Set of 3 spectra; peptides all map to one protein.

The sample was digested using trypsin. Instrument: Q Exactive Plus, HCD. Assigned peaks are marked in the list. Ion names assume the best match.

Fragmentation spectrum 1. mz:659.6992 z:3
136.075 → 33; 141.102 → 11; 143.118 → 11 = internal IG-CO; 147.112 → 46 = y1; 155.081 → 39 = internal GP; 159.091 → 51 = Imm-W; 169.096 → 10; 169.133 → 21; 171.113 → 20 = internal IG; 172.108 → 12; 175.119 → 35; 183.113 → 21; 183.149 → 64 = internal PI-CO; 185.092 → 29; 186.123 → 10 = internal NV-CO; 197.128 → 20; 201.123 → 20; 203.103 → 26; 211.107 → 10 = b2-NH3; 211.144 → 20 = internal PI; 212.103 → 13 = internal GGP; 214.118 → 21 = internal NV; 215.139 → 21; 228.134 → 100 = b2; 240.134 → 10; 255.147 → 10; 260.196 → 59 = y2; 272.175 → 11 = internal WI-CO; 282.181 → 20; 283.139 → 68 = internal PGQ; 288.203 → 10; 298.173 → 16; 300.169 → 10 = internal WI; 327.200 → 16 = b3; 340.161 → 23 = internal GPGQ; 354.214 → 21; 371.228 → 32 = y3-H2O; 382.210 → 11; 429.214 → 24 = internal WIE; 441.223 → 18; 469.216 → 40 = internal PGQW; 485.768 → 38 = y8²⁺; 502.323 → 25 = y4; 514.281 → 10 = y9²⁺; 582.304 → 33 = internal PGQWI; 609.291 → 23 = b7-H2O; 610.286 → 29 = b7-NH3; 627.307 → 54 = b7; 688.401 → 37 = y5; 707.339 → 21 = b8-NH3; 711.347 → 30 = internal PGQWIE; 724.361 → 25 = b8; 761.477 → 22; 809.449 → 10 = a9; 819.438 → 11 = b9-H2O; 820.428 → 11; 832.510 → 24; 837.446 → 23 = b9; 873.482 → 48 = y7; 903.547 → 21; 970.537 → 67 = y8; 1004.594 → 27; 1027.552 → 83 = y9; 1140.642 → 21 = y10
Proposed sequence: INVEGGGPIIGPGQWIEIK, probability 0.99

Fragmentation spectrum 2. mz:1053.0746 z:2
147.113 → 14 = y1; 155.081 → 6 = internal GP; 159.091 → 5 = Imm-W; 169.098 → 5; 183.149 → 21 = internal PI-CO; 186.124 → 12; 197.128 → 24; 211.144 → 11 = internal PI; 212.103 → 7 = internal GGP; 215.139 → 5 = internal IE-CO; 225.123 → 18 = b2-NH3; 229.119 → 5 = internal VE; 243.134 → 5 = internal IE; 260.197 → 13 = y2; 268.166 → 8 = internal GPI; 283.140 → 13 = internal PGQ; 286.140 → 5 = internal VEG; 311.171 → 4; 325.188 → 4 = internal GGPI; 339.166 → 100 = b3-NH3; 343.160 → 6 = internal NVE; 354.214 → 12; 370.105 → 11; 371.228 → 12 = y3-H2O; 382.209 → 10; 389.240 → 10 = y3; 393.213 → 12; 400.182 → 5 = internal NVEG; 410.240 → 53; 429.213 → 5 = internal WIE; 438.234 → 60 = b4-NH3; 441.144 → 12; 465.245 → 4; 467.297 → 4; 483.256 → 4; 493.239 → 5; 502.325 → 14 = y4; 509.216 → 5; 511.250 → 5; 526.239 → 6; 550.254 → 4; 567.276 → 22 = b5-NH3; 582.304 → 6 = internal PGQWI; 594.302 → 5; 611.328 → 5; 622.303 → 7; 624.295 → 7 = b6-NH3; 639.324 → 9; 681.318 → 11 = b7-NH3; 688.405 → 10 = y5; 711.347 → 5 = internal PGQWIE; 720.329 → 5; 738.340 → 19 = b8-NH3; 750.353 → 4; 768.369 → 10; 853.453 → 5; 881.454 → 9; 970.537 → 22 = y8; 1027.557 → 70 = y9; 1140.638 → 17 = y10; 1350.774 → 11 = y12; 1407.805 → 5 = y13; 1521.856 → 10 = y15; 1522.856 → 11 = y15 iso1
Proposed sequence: QINVEGGGPIIGPGQWIEIK, probability 0.99

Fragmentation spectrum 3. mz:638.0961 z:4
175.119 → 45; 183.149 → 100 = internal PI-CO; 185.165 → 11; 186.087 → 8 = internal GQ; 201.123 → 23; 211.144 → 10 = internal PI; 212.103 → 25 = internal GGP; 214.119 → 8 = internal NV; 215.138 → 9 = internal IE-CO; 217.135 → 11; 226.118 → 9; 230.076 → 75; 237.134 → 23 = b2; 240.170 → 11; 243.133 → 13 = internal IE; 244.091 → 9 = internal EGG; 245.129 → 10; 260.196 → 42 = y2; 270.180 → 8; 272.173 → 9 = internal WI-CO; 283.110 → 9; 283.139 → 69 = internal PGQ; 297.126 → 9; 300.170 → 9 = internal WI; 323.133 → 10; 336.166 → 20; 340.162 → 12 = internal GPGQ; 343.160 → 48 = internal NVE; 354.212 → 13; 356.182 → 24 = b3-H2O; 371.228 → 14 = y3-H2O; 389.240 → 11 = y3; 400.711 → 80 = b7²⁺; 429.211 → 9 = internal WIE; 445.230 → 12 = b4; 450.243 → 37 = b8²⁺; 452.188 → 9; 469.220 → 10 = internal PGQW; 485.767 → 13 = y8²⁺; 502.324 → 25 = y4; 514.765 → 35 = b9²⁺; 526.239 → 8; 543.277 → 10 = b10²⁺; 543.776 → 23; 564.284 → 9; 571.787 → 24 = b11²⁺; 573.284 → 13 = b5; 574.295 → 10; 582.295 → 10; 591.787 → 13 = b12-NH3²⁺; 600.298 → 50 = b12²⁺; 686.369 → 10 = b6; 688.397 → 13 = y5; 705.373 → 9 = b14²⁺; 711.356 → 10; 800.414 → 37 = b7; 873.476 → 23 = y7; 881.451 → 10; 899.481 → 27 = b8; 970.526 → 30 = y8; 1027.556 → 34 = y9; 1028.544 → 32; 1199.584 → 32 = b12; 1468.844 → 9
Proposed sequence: HVHAQINVEGGGPIIGPGQWIEIK, probability 0.99

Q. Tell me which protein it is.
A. Methane monooxygenase/ammonia monooxygenase subunit B (LMG27198_06180, A0A9W6GU36, Methylocystis echinoides).

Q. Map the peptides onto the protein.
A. HVHAQINVEGGGPIIGPGQWIEIK (133-156), QINVEGGGPIIGPGQWIEIK (137-156), INVEGGGPIIGPGQWIEIK (138-156).

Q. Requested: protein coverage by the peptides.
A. 24 of 419 residues covered (6%).